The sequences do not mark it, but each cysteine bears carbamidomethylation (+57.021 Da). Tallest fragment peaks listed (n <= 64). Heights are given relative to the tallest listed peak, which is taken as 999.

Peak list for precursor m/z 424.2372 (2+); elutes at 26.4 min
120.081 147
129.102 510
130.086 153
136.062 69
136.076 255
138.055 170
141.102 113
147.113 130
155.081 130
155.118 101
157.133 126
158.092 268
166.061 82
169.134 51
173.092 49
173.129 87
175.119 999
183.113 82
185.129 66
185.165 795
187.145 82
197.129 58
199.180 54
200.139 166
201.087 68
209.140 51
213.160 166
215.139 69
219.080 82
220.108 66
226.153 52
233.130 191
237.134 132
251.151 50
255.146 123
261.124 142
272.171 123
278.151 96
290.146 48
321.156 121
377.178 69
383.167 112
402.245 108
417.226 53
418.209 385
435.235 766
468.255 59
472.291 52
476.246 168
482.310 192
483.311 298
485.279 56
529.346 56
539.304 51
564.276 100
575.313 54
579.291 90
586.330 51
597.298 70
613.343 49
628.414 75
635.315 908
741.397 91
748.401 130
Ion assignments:
- imm(Y), 136.076
- internal IA-CO, 157.133
- y1-NH3, 158.092
- internal AE-CO, 173.092
- y1, 175.119
- internal IA, 185.129
- a2, 185.165
- internal AE, 201.087
- b2, 213.160
- internal PY-CO, 233.130
- internal PY, 261.124
- y2-NH3, 321.156
- y3-H2O, 417.226
- y3-NH3, 418.209
- y3, 435.235
- y4, 564.276
- y5, 635.315
- y6, 748.401
Proposed peptide: VIAEPYR
Reliability: 0.98
Calculated mass: 846.4600 Da | Error: -0.1 ppm | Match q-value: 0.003 | Protein match: Homoserine kinase (thrB, B4F2V7) | Protein positions: 236-242 | Measured neutral mass: 846.460 Da | Peptide ends: one end was not made by the enzyme

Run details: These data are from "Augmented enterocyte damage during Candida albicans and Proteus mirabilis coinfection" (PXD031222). The study's record names Candida albicans and Proteus mirabilis HI4320. Recorded for this sample: strain: HI4320; medium: KBM cell culture medium; treatment: none (unconditioned medium); time: 5 h. The digest was prepared with trypsin. The data come from Q Exactive HF.